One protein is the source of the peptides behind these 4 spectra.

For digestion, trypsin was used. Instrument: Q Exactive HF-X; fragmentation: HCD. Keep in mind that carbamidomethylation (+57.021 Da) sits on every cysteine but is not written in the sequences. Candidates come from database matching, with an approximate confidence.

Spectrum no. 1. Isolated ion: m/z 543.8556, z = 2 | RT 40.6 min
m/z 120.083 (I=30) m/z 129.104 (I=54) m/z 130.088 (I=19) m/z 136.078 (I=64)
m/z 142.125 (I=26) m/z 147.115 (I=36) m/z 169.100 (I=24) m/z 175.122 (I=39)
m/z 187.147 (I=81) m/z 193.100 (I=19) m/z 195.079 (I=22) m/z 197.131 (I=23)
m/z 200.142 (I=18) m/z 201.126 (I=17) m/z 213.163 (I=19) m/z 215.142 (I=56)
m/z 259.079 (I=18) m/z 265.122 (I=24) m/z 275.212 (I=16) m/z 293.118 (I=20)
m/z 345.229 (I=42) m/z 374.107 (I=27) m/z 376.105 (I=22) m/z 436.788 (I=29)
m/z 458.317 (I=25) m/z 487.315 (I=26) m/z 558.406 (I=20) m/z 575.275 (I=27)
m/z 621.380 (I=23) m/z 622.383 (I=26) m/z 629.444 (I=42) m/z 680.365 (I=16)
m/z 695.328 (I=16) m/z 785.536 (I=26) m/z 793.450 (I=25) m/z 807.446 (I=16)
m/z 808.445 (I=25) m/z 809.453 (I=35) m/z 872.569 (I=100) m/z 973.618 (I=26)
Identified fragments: 147.115 is y1, 275.212 is y2, 558.406 is y5, 629.444 is y6, 785.536 is y8, 872.569 is y9, 436.788 is y9^2+, 973.618 is y10, 487.315 is y10^2+, 215.142 is b2, 129.104 is y1-H2O, 130.088 is y1-NH3, 197.131 is b2-H2O, 187.147 is a2
Best match: LTSGVAGLLKK (prob. 99%)
Likely also present: EM[Oxidation]DAYIGLR, 2+, precursor 542.27. Ions: 175.122 is y1, 345.229 is y3, 458.317 is y4, 621.380 is y5, 807.446 is y7

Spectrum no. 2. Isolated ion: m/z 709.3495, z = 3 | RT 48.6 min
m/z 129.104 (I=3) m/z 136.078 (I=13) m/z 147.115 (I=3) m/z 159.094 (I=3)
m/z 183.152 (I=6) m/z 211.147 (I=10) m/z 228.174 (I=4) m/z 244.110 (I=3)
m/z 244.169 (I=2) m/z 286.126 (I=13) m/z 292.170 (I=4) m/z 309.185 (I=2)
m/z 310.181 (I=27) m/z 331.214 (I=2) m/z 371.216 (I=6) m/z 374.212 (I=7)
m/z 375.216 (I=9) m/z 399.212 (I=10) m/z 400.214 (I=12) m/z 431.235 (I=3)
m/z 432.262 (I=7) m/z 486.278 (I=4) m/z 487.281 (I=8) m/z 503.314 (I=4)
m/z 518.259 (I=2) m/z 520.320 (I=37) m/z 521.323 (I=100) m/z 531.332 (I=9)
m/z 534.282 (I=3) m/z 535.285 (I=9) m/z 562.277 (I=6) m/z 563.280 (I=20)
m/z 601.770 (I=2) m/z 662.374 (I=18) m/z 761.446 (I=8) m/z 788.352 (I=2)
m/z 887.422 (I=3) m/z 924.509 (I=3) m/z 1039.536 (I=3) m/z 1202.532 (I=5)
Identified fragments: 331.214 is y3, 432.262 is y4, 531.332 is y5, 662.374 is y6, 761.446 is y7, 924.509 is y8, 1039.536 is y9, 788.352 is b7, 887.422 is b8, 1202.532 is b11, 601.770 is b11^2+, 136.078 is immonium Y
Best match: ANDKEETVEADYVMVTVGR (prob. 99%)

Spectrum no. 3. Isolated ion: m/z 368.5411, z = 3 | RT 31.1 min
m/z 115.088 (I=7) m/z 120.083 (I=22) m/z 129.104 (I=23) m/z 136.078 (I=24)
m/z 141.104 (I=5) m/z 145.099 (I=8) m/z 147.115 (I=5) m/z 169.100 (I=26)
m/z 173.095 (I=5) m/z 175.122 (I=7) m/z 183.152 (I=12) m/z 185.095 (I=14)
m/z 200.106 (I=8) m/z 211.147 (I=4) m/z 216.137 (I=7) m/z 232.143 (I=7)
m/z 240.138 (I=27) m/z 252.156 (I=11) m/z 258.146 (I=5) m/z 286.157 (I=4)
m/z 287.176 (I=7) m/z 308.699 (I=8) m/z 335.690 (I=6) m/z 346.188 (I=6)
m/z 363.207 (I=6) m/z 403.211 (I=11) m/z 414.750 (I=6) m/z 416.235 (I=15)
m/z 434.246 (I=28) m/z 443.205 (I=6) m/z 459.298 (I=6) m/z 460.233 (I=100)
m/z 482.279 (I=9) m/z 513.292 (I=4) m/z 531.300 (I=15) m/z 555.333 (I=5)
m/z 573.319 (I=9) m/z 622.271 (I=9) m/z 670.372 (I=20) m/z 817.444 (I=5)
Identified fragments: 175.122 is y1, 232.143 is y2, 346.188 is y3, 403.211 is y4, 460.233 is y5, 573.319 is y6, 670.372 is y7, 335.690 is y7^2+, 817.444 is y8, 287.176 is b3, 434.246 is b4, 531.300 is b5, 443.205 is y5-NH3, 416.235 is b4-H2O, 513.292 is b5-H2O, 183.152 is PL-CO internal, 211.147 is PL internal, 216.137 is SK internal, 363.207 is SKF internal, 120.083 is immonium F
Best match: ASKFPLGGNGR (prob. 99%)

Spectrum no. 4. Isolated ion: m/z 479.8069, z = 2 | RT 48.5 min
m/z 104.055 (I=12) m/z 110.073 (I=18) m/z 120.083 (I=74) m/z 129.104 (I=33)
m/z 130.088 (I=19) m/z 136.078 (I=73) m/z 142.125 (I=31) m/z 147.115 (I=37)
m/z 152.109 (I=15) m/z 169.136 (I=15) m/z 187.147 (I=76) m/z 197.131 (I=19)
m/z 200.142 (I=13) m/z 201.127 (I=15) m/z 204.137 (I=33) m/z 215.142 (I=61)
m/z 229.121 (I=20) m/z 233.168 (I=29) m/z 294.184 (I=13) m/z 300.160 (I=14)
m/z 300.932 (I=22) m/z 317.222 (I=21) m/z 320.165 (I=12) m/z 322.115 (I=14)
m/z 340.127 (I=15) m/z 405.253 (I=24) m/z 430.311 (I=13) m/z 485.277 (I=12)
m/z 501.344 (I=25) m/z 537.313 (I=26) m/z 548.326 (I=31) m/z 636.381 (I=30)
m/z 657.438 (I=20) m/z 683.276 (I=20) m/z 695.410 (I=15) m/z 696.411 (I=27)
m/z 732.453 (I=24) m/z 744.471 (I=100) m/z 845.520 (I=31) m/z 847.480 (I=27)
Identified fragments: 147.115 is y1, 430.311 is y4, 501.344 is y5, 657.438 is y7, 744.471 is y8, 845.520 is y9, 215.142 is b2, 129.104 is y1-H2O, 130.088 is y1-NH3, 197.131 is b2-H2O, 187.147 is a2
Best match: LTSGVAGLLK (prob. 99%)

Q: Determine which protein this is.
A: Dihydrolipoyl dehydrogenase (lpdA, A0A1D2LH46, Brochothrix thermosphacta).

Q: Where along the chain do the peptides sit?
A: LTSGVAGLLK (99-108), LTSGVAGLLKK (99-109), ANDKEETVEADYVMVTVGR (256-274), ASKFPLGGNGR (377-387).

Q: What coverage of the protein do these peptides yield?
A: Coverage by residue: 41 of 467 (9%).